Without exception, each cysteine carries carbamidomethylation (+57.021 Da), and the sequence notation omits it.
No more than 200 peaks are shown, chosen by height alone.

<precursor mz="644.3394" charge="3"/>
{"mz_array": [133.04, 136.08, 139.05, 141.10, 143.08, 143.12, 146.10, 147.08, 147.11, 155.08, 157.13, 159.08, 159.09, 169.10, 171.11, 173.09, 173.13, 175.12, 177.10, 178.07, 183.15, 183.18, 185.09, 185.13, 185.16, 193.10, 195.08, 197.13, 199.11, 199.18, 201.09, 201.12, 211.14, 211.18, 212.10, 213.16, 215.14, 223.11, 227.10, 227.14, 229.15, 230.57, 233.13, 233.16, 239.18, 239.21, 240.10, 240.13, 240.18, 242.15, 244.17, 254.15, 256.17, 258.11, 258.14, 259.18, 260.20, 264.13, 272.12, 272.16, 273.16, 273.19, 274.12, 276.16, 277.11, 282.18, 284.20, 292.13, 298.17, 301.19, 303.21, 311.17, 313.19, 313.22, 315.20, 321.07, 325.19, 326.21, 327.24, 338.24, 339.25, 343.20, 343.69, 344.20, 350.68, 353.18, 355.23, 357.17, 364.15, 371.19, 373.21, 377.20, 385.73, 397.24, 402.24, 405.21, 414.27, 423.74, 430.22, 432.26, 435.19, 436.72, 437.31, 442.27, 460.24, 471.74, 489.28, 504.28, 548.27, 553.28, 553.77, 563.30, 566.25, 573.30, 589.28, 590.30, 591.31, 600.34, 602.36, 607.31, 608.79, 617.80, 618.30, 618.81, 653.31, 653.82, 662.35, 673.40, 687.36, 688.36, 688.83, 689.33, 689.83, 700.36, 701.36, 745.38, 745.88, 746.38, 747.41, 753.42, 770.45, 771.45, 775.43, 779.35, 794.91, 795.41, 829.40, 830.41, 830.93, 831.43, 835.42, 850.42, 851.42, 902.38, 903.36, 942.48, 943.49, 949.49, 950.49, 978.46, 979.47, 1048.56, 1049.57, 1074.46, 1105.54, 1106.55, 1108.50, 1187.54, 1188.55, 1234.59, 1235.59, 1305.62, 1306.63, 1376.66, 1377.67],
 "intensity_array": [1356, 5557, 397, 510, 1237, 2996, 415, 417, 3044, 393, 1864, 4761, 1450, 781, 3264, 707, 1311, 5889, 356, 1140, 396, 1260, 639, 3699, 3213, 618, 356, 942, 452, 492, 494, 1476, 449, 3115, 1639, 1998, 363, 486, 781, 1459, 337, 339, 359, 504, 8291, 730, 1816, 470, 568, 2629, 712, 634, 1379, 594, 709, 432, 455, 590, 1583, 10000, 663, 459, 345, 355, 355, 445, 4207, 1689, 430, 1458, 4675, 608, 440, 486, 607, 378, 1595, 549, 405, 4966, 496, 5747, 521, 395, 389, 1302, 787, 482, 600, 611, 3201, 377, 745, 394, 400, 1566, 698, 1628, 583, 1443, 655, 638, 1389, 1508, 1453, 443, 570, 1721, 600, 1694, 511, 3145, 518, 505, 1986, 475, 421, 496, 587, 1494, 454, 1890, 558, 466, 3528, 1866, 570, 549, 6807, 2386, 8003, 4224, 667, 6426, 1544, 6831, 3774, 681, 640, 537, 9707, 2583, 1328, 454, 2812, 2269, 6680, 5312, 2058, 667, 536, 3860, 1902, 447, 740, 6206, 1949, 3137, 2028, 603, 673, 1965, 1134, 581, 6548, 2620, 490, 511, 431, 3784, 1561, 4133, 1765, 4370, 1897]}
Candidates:
* TGLAVIAAEYLEHMEKR (0.99)
Mods: none | Chemical formula: C85H139N23O26S | Calculated monoisotopic mass: 1929.9982 Da | Error: -1.0 ppm | Bond coverage: 15 of 16 | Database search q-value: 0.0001 | Order not fixed by the main ion series: T1-G2
Fragment matches:
- 136.08: Imm-Y
- 143.08: AA internal
- 143.12: GL-CO internal
- 157.13: LA-CO internal
- 159.08: b2
- 171.11: GL internal
- 173.09: AE-CO internal
- 175.12: y1
- 185.13: LA internal
- 185.16: VI-CO internal
- 201.09: AE internal
- 213.16: VI internal
- 240.13: EK-H2O internal
- 242.15: GLA internal
- 244.17: a3
- 254.15: b3-H2O
- 256.17: IAA internal
- 258.14: EK internal
- 272.12: AAE internal
- 272.16: b3
- 273.16: b3 iso1
- 284.20: LAV internal
- 303.21: y2
- 315.20: a4
- 325.19: b4-H2O
- 343.20: b4
- 344.20: b4 iso1
- 350.68: y5++
- 355.23: AVIA internal
- 364.15: AEY internal
- 414.27: a5
- 432.26: y3
- 435.19: AAEY internal
- 442.27: b5
- 471.74: y7++
- 553.28: y8++
- 553.77: y8++ iso1
- 563.30: y4
- 608.79: y9-H2O++
- 617.80: y9++
- 618.30: y9++ iso1
- 653.31: y10++
- 653.82: y10++ iso1
- 688.83: y11++
- 689.33: y11++ iso1
- 689.83: y11++ iso2
- 700.36: y5
- 701.36: y5 iso1
- 745.38: y12++
- 745.88: y12++ iso1
- 746.38: y12++ iso2
- 794.91: y13++
- 795.41: y13++ iso1
- 829.40: y6
- 942.48: y7
- 943.49: y7 iso1
- 1105.54: y8
- 1106.55: y8 iso1
- 1234.59: y9
- 1235.59: y9 iso1
- 1305.62: y10
- 1306.63: y10 iso1
- 1376.66: y11
- 1377.67: y11 iso1

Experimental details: Species in the dataset: Aedes aegypti and Dengue virus. The protease used was trypsin.